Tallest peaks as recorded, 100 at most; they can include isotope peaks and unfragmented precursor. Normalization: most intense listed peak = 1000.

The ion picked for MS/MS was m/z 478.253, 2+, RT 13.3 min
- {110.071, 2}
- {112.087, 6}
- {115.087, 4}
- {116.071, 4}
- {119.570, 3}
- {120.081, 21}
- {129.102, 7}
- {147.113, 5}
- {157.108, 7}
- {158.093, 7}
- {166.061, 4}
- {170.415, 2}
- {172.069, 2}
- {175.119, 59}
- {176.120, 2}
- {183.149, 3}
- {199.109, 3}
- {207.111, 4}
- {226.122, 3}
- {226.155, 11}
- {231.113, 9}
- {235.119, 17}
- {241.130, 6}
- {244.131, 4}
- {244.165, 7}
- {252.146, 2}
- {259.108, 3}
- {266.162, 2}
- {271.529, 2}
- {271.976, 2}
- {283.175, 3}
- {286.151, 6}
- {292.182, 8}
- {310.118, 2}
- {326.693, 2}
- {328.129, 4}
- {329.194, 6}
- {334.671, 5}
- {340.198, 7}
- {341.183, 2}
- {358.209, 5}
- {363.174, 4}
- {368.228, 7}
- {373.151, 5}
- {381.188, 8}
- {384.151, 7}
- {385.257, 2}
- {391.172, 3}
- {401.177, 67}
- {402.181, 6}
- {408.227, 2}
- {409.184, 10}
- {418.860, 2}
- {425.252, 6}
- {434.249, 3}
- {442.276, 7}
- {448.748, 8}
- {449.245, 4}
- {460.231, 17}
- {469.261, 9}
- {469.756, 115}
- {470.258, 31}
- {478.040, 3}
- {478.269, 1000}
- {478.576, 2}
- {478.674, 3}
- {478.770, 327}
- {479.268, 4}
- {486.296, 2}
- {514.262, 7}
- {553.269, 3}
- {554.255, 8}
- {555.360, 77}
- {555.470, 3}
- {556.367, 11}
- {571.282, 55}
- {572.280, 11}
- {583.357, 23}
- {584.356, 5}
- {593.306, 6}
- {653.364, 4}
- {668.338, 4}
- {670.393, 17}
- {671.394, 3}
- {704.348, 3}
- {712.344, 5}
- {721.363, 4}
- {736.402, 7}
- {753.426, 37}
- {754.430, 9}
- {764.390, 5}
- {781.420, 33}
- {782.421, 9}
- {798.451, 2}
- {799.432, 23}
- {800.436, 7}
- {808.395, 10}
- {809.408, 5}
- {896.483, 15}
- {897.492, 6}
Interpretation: [-17.0265]-QFNPKNPK - good
Modified residues: cyclisation to pyroglutamate on the N-terminus
Formula: C44H66N12O12
Protein: methylmalonyl-CoA mutase (Amuc_1983, B2UNS8)
Position in protein: 305-312
Taxon: Akkermansia muciniphila
What each peak is:
m/z 147.113: y1
m/z 244.165: y2
m/z 358.209: y3
m/z 583.357: y5
m/z 292.182: y5(2+)
m/z 259.108: b2
m/z 373.151: b3
m/z 712.344: b6
m/z 129.102: y1-H2O
m/z 226.155: y2-H2O
m/z 340.198: y3-H2O
m/z 341.183: y3-NH3
m/z 231.113: a2
m/z 120.081: immonium F
m/z 584.356: y5 M+1
Likely co-fragmented peptide: REDLGPIR, charge 2, m/z 478.27; its peaks: y1 175.119, b2 286.151, y3 385.257, b3 401.177, y4 442.276, b4 514.262, y5 555.360, b5 571.282, b6 668.338, y6 670.393, b7 781.420, y7 799.432

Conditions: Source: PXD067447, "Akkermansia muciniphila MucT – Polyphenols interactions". Source organism: Akkermansia muciniphila ATCC BAA-835. Digested with trypsin. The spectra come from Orbitrap Exploris 480, and fragmentation was by HCD.